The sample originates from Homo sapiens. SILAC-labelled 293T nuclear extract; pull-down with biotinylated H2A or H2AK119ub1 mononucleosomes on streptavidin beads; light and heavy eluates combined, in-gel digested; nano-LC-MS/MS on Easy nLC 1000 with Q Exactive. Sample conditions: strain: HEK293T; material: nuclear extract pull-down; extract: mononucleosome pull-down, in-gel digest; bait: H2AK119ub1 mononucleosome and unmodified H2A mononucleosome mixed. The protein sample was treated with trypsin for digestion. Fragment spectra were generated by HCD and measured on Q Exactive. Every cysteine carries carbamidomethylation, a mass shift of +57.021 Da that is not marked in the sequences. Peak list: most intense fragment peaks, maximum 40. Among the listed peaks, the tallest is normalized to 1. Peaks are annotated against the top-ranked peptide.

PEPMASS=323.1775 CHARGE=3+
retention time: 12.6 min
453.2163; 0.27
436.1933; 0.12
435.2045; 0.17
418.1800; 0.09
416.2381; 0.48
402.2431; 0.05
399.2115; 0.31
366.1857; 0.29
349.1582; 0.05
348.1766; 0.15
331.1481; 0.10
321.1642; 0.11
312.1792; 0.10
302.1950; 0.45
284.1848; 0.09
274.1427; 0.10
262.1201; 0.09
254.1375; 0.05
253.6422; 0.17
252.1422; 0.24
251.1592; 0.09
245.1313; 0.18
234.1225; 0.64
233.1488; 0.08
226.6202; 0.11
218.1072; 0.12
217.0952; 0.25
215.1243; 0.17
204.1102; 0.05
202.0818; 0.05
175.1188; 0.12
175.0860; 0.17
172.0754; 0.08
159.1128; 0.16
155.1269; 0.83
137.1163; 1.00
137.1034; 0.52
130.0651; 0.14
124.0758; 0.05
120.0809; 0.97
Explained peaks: 155.1269 y1, 302.1950 y2, 416.2381 y3, 252.1422 b2, 366.1857 b3, 453.2163 b4, 137.1163 y1-H2O, 284.1848 y2-H2O, 399.2115 y3-NH3, 348.1766 b3-H2O, 349.1582 b3-NH3, 175.0860 b3-NH3++, 435.2045 b4-H2O, 436.1933 b4-NH3, 218.1072 b4-H2O++, 202.0818 int(NS), 234.1225 int(NF-CO), 251.1592 int(K(+8.01)N), 262.1201 int(NF), 120.0809 imm F
Best candidate: DK(+8.01)NSVNFK(+8.01)
Est. probability: 0.99
Backbone bonds with an ion: 6 of 7; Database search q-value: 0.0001; Source protein: X-ray repair cross-complementing protein 6 (XRCC6, P12956); Organism: Homo sapiens